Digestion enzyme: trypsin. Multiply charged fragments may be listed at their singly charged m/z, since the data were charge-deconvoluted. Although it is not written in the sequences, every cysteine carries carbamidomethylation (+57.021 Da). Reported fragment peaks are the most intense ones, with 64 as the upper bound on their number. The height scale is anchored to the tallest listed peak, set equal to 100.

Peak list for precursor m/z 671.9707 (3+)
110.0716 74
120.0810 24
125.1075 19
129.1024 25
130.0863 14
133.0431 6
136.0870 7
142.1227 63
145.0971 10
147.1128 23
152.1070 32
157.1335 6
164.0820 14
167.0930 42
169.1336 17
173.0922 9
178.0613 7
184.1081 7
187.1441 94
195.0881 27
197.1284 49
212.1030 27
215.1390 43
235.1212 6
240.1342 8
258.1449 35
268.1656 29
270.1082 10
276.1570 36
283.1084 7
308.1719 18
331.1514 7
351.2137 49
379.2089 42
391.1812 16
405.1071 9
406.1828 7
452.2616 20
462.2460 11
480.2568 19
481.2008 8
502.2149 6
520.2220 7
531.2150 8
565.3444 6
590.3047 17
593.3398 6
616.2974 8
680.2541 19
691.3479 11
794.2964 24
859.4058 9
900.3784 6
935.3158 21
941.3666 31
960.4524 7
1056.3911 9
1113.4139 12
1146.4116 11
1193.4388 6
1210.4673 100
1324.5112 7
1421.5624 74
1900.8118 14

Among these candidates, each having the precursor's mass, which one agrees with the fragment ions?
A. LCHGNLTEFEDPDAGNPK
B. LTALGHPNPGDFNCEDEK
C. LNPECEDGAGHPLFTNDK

Option B. Matched b and y ions: 2 for A, 16 for B and 2 for C.

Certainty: 99%
Ion assignments:
y(1): 147.1128
y(2): 276.1570
y(3): 391.1812
y(4): 520.2220
y(5): 680.2541
y(6): 794.2964
y(7): 941.3666
y(8): 1056.3911
y(9): 1113.4139
y(10): 1210.4673
y(11): 1324.5112
y(12): 1421.5624
y(16)++: 900.3784
y(17): 1900.8118
b(2): 215.1390
b(6): 593.3398
y(1)-H2O: 129.1024
y(1)-NH3: 130.0863
y(2)-H2O: 258.1449
y(4)-H2O: 502.2149
y(10)-NH3: 1193.4388
b(2)-H2O: 197.1284
b(3)-H2O: 268.1656
a(2): 187.1441
a(6): 565.3444
int(TA-CO): 145.0971
int(GH-CO): 167.0930
int(TA): 173.0922
int(PN-CO): 184.1081
int(GH): 195.0881
int(PN): 212.1030
int(PGD): 270.1082
int(LGH): 308.1719
int(ALGH): 379.2089
int(CED): 405.1071
int(GHPN): 406.1828
int(PNPGD): 481.2008
int(PGDFN): 531.2150
immonium H: 110.0716
immonium F: 120.0810
immonium C(cam): 133.0431